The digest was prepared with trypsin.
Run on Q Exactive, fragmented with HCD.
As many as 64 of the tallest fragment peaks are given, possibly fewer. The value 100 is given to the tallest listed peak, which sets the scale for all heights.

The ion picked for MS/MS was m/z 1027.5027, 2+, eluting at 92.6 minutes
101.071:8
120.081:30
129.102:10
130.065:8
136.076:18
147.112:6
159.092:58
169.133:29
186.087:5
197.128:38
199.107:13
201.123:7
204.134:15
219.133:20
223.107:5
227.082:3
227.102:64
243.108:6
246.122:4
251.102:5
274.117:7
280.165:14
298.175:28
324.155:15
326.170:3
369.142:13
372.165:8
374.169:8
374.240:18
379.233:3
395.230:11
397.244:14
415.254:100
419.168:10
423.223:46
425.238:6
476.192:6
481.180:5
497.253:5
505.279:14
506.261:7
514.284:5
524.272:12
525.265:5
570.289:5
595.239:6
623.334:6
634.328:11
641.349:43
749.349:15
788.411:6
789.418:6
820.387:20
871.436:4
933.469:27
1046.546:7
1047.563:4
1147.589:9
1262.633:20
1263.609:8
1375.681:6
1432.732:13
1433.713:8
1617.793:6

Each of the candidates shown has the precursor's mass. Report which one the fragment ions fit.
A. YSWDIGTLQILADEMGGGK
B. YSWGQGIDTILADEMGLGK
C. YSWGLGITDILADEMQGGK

B

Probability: 99%
Labelled peaks:
imm. W: 159.092
y9: 933.469
y12: 1262.633
y8: 820.387
y4: 374.240
imm. Y: 136.076
y2: 204.134
y7: 749.349
y5: 505.279
y14: 1432.732
y6: 634.328
y1-H2O: 129.102
b3-H2O: 419.168
y11: 1147.589
WGQ internal: 372.165
imm. Q: 101.071
y10: 1046.546
GQG internal: 243.108
b4-H2O: 476.192
y1: 147.112
y16: 1617.793
a2: 223.107
b2: 251.102